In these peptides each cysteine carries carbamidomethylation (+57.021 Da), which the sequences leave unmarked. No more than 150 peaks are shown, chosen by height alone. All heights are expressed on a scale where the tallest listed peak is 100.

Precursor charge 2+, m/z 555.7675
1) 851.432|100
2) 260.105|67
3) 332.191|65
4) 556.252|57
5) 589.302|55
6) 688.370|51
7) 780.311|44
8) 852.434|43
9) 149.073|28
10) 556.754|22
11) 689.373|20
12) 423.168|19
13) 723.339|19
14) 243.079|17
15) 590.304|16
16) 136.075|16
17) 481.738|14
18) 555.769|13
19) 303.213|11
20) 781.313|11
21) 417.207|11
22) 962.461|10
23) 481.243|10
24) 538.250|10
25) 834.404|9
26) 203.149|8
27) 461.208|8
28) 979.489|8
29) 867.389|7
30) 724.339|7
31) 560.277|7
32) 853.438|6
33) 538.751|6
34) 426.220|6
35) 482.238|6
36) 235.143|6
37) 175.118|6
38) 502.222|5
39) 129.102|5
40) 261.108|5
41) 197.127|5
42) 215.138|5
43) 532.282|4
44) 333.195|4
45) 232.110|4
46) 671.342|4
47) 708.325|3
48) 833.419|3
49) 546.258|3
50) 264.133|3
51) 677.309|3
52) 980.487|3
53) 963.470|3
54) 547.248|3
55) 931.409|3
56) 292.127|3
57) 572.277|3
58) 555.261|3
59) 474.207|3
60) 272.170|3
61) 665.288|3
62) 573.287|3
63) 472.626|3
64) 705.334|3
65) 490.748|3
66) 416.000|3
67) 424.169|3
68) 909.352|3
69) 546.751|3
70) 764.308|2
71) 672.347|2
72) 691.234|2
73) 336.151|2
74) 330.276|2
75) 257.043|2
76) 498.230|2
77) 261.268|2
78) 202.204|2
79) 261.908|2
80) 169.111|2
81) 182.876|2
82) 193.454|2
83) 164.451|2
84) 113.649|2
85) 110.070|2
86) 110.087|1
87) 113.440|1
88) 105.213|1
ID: MQYVGNDRK
Estimated confidence: firm
PTMs: none
Formula: C46H75N15O15S
Calculated monoisotopic mass: 1109.5288 Da
Explained intensity: 57%
Source protein: Non-specific serine/threonine protein kinase (Fjoh_1760, A5FJ22)
Protein positions: 587-595
Observed mass: 1109.520 Da
What each peak is: [(129.102, "y1-H2O"), (136.075, "Imm-Y"), (232.110, "a2"), (243.079, "b2-NH3"), (260.105, "b2"), (261.108, "b2 isotope"), (264.133, "int. QY-CO"), (292.127, "int. QY"), (303.213, "y2"), (423.168, "b3"), (424.169, "b3 isotope"), (426.220, "y7++"), (474.207, "b8-NH3++"), (481.243, "y8-H2O++"), (481.738, "y8-NH3++"), (482.238, "y8-NH3++ isotope"), (532.282, "y4"), (555.769, "precursor++"), (572.277, "y5-NH3"), (589.302, "y5"), (590.304, "y5 isotope"), (671.342, "y6-NH3"), (672.347, "y6-NH3 isotope"), (688.370, "y6"), (689.373, "y6 isotope"), (833.419, "y7-H2O"), (834.404, "y7-NH3"), (851.432, "y7"), (852.434, "y7 isotope"), (853.438, "y7 2nd isotope"), (962.461, "y8-NH3"), (963.470, "y8-NH3 isotope"), (979.489, "y8"), (980.487, "y8 isotope")]

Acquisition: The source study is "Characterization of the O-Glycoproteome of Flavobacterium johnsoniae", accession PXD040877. In terms of species, the sample is from Flavobacterium johnsoniae UW101. The sample: strain: UW101; material: soluble fraction; extract: SDS-PAGE gel bands, trypsin digest. Protease for the digest: trypsin. MS/MS acquired on Orbitrap Fusion Lumos.